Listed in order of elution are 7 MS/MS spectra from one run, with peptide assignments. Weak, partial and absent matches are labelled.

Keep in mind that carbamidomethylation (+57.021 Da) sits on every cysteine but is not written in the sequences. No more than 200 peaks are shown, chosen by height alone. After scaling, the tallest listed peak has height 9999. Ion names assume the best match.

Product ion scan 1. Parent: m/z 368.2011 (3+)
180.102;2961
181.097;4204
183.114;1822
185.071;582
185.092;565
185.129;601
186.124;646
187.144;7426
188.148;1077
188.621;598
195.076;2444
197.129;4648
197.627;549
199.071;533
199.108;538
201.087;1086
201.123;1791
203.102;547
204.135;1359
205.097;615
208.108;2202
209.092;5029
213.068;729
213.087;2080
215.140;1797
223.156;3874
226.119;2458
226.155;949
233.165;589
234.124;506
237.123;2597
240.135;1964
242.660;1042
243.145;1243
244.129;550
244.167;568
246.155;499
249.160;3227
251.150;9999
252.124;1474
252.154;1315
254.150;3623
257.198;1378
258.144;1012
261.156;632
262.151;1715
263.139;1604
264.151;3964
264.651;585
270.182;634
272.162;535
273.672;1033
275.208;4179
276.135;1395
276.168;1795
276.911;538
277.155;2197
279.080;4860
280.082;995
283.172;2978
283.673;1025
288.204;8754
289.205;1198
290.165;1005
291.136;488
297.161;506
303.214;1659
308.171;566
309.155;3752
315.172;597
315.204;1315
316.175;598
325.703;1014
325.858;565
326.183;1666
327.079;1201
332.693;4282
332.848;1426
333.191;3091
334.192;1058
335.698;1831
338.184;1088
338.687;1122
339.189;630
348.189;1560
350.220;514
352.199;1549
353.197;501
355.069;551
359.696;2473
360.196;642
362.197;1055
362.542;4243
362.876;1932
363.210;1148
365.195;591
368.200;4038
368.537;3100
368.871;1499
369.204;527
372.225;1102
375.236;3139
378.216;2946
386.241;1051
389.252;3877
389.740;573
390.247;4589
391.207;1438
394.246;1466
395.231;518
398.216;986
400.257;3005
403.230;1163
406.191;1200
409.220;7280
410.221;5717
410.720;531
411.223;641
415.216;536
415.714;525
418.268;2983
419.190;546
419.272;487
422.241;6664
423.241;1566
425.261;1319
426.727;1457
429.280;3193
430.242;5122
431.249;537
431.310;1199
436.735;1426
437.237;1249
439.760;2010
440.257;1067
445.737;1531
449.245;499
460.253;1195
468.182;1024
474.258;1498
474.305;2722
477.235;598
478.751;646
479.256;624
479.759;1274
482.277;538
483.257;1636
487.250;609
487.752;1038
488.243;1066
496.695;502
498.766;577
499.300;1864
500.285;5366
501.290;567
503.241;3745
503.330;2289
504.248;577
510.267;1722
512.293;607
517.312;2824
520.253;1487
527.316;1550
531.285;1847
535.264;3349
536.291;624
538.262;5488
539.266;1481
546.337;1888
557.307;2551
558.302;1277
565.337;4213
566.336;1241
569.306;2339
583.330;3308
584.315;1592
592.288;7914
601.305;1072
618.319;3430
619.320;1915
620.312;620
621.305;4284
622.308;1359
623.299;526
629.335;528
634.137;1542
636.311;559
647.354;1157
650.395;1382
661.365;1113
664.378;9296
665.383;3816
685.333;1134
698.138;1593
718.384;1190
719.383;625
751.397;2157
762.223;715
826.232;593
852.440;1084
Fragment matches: 223.156 (a2); 251.150 (b2); 252.154 (b2 isotope); 332.693 (y5 2+); 333.191 (y5 2+ isotope); 352.199 (b3); 362.197 (precursor-H2O 3+); 368.200 (precursor 3+); 368.537 (precursor 3+ isotope); 368.871 (precursor 3+ 2nd isotope); 369.204 (precursor 3+ 3rd isotope); 426.727 (y7 2+); 478.751 (b8 2+); 479.256 (b8 2+ isotope); 517.312 (y4-H2O); 751.397 (y6); 852.440 (y7)
Candidates, best first:
- IHTSEKPYK	0.40
- LHTSEKPYK	0.40
Leucine and isoleucine cannot be told apart here.
Likely co-fragmented peptide: YLAEVATGDDKKR (4+), giving 277.155 (b2); 303.214 (y2); 431.310 (y3); 477.235 (b4); 546.337 (y4); 661.365 (y5); 718.384 (y6)

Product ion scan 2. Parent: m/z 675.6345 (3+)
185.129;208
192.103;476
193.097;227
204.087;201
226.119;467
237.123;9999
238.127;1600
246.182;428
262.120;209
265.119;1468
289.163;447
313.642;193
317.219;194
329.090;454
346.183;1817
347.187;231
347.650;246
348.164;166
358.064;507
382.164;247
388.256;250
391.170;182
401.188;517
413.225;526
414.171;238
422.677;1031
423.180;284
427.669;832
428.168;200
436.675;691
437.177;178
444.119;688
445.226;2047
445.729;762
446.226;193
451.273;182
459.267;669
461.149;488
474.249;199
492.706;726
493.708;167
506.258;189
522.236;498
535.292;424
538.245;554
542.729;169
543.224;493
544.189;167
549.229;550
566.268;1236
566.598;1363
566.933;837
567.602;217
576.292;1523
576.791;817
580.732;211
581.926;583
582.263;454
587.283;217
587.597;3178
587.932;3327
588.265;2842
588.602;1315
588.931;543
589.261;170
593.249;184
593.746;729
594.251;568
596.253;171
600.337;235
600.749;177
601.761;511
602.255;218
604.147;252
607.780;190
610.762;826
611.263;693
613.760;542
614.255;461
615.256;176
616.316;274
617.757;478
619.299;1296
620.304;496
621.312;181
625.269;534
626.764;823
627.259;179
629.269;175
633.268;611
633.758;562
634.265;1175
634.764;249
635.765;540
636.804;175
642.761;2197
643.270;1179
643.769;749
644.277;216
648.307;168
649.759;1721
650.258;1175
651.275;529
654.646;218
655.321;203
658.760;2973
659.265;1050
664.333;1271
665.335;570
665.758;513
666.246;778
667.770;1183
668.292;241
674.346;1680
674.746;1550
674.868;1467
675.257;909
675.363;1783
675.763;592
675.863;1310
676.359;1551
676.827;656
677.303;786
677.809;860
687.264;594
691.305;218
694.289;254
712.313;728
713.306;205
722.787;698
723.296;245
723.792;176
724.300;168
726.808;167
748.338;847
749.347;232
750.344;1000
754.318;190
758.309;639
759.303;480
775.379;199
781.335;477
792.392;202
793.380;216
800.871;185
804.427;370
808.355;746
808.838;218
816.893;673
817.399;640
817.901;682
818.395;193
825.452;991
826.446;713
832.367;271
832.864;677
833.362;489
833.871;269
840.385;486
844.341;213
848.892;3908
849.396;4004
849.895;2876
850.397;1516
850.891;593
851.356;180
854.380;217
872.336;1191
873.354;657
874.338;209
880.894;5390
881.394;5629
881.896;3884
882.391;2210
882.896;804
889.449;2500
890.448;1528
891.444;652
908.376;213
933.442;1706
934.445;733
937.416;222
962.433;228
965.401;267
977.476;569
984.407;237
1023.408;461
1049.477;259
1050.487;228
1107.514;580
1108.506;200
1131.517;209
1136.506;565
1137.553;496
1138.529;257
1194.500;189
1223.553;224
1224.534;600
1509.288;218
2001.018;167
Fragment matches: 237.123 (a2); 238.127 (a2 isotope); 246.182 (y2); 265.119 (b2); 317.219 (y3); 388.256 (y4); 401.188 (internal-PGVM[+15.9949]); 413.225 (y8-CH4SO 2+); 445.226 (y8 2+); 445.729 (y8 2+ isotope); 535.292 (y5); 538.245 (internal-PGVM[+15.9949]H); 587.597 (y16 3+); 587.932 (y16 3+ isotope); 588.265 (y16 3+ 2nd isotope); 588.602 (y16 3+ 3rd isotope); 600.337 (y6-CH4SO); 644.277 (internal-PQEM[+15.9949]AA); 664.333 (y6); 665.335 (y6 isotope); 754.318 (y13 2+); 792.392 (y7); 825.452 (y8-CH4SO); 832.367 (y15 2+); 848.892 (y16-CH4SO 2+); 849.396 (y16-CH4SO 2+ isotope); 849.895 (y16-CH4SO 2+ 2nd isotope); 850.397 (y16-CH4SO 2+ 3rd isotope); 880.894 (y16 2+); 881.394 (y16 2+ isotope); 881.896 (y16 2+ 2nd isotope); 882.391 (y16 2+ 3rd isotope); 889.449 (y8); 890.448 (y8 isotope); 891.444 (y8 2nd isotope); 962.433 (y17 2+); 1049.477 (y9); 1050.487 (y9 isotope); 1136.506 (y10); 1223.553 (y11)
Candidates, best first:
- TYPGVM[+15.9949]HSSCPQEM[+15.9949]AAVK	0.99
Modifications: oxidation on M6 and oxidation on M14 | Calculated mass: 2023.8802 Da | Mass error: +0.7 ppm

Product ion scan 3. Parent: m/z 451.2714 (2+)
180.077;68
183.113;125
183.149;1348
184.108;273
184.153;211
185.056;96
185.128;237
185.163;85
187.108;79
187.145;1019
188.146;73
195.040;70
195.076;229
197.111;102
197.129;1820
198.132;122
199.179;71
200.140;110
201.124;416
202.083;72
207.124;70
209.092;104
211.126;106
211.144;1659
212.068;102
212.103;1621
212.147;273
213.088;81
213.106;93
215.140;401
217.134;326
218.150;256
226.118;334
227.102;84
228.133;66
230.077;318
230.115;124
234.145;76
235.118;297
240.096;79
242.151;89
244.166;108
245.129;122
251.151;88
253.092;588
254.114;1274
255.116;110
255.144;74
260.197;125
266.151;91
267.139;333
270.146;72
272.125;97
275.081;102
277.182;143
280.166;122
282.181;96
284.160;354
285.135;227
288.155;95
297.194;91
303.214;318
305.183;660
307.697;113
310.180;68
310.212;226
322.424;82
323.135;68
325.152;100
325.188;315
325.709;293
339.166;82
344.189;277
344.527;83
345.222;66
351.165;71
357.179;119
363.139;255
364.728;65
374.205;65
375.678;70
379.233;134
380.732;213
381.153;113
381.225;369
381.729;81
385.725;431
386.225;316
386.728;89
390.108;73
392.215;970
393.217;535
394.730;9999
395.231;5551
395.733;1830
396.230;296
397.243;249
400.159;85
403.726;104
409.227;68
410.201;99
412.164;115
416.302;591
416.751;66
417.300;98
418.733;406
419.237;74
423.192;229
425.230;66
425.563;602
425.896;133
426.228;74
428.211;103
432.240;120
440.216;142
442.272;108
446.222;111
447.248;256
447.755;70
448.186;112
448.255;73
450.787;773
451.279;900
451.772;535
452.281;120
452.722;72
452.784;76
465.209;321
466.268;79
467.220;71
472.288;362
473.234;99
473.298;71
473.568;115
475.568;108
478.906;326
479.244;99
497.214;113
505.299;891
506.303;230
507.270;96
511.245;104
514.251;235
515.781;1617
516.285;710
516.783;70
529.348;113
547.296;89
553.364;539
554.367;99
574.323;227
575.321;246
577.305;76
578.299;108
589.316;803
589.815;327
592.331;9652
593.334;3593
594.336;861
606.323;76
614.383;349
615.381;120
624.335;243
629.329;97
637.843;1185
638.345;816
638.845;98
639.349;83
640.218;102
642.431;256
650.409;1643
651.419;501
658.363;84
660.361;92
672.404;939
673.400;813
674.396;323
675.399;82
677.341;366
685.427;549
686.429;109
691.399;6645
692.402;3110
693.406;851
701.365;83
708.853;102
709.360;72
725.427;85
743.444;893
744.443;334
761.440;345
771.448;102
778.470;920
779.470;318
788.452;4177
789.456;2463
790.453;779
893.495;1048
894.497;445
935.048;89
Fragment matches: 183.149 (a2); 184.153 (a2 isotope); 187.108 (internal-VS); 197.129 (internal-PV); 198.132 (internal-PV isotope); 200.140 (y2-H2O); 201.124 (y2-NH3); 211.144 (b2); 212.147 (b2 isotope); 218.150 (y2); 266.151 (internal-PVS-H2O); 284.160 (internal-PVS); 288.155 (y3-NH3); 305.183 (y3); 310.212 (b3); 374.205 (y4-H2O); 379.233 (b4-H2O); 385.725 (y8-H2O 2+); 386.225 (y8-H2O 2+ isotope); 386.728 (y8-H2O 2+ 2nd isotope); 392.215 (y4); 393.217 (y4 isotope); 394.730 (y8 2+); 395.231 (y8 2+ isotope); 395.733 (y8 2+ 2nd isotope); 397.243 (b4); 505.299 (y5); 506.303 (y5 isotope); 574.323 (y6-H2O); 592.331 (y6); 593.334 (y6 isotope); 594.336 (y6 2nd isotope); 691.399 (y7); 692.402 (y7 isotope); 693.406 (y7 2nd isotope); 788.452 (y8); 789.456 (y8 isotope); 790.453 (y8 2nd isotope)
Candidates, best first:
- LPVSLSSAK	0.99
Modifications: none | Calculated mass: 900.5280 Da | Mass error: +0.2 ppm

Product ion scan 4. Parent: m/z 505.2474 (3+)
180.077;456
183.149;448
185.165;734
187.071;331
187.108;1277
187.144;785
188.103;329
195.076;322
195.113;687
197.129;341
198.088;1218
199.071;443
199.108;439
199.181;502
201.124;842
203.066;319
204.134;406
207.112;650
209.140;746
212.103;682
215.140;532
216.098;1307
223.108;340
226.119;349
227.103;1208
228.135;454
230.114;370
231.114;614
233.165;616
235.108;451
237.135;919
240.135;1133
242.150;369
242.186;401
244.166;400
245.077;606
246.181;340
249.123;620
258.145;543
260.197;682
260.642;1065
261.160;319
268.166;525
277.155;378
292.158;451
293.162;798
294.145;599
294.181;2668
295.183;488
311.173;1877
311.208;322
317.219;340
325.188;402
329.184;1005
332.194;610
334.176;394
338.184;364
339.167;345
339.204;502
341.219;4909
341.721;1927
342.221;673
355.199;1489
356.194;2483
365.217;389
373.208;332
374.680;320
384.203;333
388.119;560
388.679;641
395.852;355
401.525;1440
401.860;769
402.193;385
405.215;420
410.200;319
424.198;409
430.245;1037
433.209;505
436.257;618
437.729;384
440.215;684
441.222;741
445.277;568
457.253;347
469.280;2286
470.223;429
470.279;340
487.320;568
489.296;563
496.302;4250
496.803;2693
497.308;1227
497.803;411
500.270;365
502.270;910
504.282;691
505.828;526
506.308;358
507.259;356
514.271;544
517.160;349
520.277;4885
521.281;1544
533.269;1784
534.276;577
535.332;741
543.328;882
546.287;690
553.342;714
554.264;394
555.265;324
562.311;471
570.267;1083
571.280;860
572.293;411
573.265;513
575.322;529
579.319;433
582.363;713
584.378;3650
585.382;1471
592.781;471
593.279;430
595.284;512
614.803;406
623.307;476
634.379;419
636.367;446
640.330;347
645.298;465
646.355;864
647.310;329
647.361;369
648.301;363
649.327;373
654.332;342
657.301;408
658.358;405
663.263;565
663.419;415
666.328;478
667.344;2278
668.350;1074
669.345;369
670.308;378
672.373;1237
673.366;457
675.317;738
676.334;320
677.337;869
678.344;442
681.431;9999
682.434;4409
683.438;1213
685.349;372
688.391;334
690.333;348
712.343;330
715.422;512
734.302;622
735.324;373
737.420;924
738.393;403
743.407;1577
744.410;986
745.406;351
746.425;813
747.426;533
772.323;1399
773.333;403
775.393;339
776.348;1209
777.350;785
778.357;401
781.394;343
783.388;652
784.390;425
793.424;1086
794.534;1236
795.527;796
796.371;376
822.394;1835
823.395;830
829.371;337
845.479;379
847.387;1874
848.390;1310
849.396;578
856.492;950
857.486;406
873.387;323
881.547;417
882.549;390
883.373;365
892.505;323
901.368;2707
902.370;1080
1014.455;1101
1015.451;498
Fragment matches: 242.186 (b2); 260.642 (y4 2+); 277.155 (y2-NH3); 294.181 (y2); 295.183 (y2 isotope); 334.176 (y5 2+); 388.679 (b6 2+); 405.215 (y3-H2O); 424.198 (b7 2+); 500.270 (b4); 502.270 (y4-H2O); 520.277 (y4); 521.281 (y4 isotope); 647.310 (b5); 667.344 (y5); 668.350 (y5 isotope); 776.348 (b6); 777.350 (b6 isotope); 778.357 (b6 2nd isotope); 783.388 (b7-CH4SO); 784.390 (b7-CH4SO isotope); 829.371 (b7-H2O); 847.387 (b7); 848.390 (b7 isotope); 849.396 (b7 2nd isotope); 1014.455 (y8); 1015.451 (y8 isotope)
Candidates, best first:
- IKEEM[+15.9949]EAFPEKF	0.90
Modifications: oxidation on M5 | Calculated mass: 1512.7170 Da | Mass error: +2.2 ppm
Likely co-fragmented peptide: QSLPPGLAVK (2+), giving 216.098 (b2); 246.181 (y2); 317.219 (y3); 329.184 (b3); 487.320 (y5); 584.378 (y6); 681.431 (y7); 881.547 (y9)

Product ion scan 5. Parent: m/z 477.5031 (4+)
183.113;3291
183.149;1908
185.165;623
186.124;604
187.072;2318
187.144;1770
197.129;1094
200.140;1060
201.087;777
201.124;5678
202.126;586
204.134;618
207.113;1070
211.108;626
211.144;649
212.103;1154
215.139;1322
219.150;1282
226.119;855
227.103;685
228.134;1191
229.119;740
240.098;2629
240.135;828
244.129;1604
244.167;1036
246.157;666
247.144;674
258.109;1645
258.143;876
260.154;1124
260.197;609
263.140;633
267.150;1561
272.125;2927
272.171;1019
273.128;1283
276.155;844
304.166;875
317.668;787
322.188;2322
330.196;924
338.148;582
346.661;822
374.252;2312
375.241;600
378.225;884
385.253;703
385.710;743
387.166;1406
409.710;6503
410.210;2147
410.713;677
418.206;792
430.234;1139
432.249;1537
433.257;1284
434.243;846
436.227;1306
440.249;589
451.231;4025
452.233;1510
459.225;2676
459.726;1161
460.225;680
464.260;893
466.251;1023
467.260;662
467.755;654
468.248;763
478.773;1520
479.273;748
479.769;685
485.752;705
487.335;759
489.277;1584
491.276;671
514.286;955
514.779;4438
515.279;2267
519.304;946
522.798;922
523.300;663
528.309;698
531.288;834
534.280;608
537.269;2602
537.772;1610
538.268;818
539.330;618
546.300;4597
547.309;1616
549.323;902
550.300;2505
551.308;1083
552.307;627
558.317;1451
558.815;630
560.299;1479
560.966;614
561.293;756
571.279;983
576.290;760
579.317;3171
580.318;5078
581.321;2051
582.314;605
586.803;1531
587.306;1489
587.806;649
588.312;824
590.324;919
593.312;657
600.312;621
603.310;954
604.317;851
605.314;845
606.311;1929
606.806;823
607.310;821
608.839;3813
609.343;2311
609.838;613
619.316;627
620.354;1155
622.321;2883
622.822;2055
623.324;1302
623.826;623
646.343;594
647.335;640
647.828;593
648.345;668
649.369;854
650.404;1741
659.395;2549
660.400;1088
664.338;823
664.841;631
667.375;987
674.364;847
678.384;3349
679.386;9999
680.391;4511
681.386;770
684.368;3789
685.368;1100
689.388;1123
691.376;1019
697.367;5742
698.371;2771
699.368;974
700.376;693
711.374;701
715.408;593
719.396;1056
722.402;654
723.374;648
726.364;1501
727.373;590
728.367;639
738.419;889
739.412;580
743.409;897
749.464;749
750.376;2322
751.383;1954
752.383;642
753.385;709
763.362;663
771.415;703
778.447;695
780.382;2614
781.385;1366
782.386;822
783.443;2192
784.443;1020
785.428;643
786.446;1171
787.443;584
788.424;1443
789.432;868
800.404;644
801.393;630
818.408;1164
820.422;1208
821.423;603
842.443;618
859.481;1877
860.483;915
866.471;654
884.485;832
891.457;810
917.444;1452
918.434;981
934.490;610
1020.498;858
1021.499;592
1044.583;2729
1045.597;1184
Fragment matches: 201.124 (a2); 202.126 (a2 isotope); 211.108 (b2-H2O); 229.119 (b2); 330.196 (y6 2+); 374.252 (y3); 385.710 (y7-H2O 2+); 430.234 (y8 2+); 468.248 (b5-H2O); 485.752 (y9-H2O 2+); 489.277 (y4); 531.288 (y15 3+); 546.300 (y5); 547.309 (y5 isotope); 560.299 (y16 3+); 576.290 (y10 2+); 667.375 (b7-H2O); 711.374 (y13 2+); 738.419 (b8-H2O); 788.424 (y7); 789.432 (y7 isotope); 842.443 (y8-NH3)
Candidates, best first:
- EVSGIKAAYEAELGDARK	0.90
Modifications: none | Calculated mass: 1905.9796 Da | Mass error: +1.9 ppm

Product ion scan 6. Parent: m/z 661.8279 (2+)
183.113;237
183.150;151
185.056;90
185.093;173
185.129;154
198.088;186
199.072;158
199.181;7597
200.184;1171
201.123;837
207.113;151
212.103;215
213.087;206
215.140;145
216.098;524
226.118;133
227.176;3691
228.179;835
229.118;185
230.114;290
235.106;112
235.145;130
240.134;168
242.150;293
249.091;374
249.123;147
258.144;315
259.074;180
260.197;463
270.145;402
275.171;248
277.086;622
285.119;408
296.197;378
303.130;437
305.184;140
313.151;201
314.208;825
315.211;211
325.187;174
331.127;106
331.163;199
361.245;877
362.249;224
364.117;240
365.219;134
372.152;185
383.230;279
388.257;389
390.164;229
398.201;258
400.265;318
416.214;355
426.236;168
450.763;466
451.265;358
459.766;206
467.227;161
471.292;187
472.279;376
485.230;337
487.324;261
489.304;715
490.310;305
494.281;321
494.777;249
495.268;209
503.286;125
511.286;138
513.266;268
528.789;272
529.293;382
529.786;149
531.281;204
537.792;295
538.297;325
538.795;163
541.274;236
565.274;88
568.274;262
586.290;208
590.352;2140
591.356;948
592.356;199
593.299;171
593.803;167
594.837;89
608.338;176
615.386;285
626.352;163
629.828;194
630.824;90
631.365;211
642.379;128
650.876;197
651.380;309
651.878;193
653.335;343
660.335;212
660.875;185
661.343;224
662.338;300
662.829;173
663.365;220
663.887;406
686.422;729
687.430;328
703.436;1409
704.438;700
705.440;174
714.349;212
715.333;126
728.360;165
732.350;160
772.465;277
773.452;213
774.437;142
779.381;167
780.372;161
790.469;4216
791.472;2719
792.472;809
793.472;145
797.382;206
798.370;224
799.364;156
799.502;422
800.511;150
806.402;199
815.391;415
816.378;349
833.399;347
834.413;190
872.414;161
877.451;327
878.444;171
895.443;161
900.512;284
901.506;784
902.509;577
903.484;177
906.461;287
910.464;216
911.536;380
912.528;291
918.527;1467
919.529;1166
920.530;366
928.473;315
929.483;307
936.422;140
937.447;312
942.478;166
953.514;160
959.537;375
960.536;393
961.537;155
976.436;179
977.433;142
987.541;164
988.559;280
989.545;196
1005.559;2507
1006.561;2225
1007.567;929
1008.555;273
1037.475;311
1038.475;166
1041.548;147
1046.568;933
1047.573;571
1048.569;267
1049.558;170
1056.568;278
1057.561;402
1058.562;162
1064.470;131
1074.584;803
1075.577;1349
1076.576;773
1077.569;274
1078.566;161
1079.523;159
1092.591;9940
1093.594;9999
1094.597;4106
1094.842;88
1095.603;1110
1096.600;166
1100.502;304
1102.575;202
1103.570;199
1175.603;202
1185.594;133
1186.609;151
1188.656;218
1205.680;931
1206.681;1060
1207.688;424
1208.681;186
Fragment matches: 213.087 (b2-CH4SO); 249.091 (a2); 258.144 (y2-NH3); 259.074 (b2-H2O); 275.171 (y2); 277.086 (b2); 364.117 (b3); 388.257 (y3); 487.324 (y4); 615.386 (y5); 629.828 (precursor-CH4SO 2+); 686.422 (y6); 687.430 (y6 isotope); 799.502 (y7); 800.511 (y7 isotope); 959.537 (y8); 960.536 (y8 isotope); 961.537 (y8 2nd isotope); 1046.568 (y9); 1047.573 (y9 isotope); 1048.569 (y9 2nd isotope); 1175.603 (y10)
Candidates, best first:
- M[+15.9949]ESCLAQVLQK	0.90
Modifications: oxidation on M1 | Calculated mass: 1321.6370 Da | Mass error: +3.2 ppm

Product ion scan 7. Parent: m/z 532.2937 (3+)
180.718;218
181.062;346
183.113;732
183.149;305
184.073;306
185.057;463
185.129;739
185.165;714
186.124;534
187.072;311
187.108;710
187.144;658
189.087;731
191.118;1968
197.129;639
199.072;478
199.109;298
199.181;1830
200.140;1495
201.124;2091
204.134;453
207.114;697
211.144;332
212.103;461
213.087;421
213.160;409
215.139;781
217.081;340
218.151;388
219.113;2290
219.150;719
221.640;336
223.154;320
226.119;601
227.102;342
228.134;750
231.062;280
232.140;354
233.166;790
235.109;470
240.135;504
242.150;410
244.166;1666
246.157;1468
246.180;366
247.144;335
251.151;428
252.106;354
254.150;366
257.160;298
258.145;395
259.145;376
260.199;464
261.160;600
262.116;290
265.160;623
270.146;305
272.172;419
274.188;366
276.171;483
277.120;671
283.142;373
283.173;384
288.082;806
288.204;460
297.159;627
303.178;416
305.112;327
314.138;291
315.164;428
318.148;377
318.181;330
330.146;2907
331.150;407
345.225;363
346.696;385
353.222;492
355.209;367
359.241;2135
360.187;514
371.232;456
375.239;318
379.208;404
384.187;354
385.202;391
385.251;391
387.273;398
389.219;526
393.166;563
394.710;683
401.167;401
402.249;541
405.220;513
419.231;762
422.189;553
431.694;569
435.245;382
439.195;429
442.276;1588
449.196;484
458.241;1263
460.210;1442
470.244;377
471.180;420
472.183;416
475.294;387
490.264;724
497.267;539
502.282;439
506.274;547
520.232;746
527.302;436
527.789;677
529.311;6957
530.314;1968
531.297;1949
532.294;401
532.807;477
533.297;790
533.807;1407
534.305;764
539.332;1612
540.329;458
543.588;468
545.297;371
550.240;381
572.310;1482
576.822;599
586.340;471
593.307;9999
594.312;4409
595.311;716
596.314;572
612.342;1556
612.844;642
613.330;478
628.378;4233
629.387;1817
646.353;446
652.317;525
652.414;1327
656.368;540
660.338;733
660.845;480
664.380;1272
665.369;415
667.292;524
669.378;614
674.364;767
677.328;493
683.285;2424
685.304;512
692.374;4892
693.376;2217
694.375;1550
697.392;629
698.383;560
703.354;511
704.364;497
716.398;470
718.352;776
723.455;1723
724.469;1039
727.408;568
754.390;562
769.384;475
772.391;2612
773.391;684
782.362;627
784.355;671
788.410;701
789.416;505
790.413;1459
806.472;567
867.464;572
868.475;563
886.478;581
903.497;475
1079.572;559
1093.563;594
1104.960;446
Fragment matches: 191.118 (a2); 219.113 (b2); 240.135 (internal-GLS-H2O); 242.150 (internal-ALG); 246.157 (y2); 258.145 (internal-GLS); 265.160 (y5-CH4SO 2+); 297.159 (y5 2+); 315.164 (internal-GLSG); 346.696 (y6 2+); 359.241 (y3); 371.232 (internal-LGLS); 389.219 (b4); 442.276 (y4-CH4SO); 506.274 (y4); 529.311 (y5-CH4SO); 530.314 (y5-CH4SO isotope); 532.294 (precursor 3+); 593.307 (y5); 594.312 (y5 isotope); 595.311 (y5 2nd isotope); 596.314 (y5 3rd isotope); 628.378 (y6-CH4SO); 629.387 (y6-CH4SO isotope); 646.353 (b7); 674.364 (y6-H2O); 692.374 (y6); 693.376 (y6 isotope); 694.375 (y6 2nd isotope); 772.391 (b9-H2O); 773.391 (b9-H2O isotope); 790.413 (b9); 903.497 (b10); 1093.563 (y11)
Candidates, best first:
- FALGLSGGSLVSM[+15.9949]LAR	0.99
Modifications: oxidation on M13 | Calculated mass: 1593.8549 Da | Mass error: +2.8 ppm

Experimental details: Source organism: Homo sapiens. Six colorectal cancer cell lines were exposed to lipopolysaccharide or left untreated to mimic perioperative bacterial product exposure. Their secretomes were split into soluble and extracellular vesicle fractions and profiled by label-free proteomics. Proteins were cut into peptides with trypsin. Peptides were fragmented with HCD and the spectra were recorded on Q Exactive.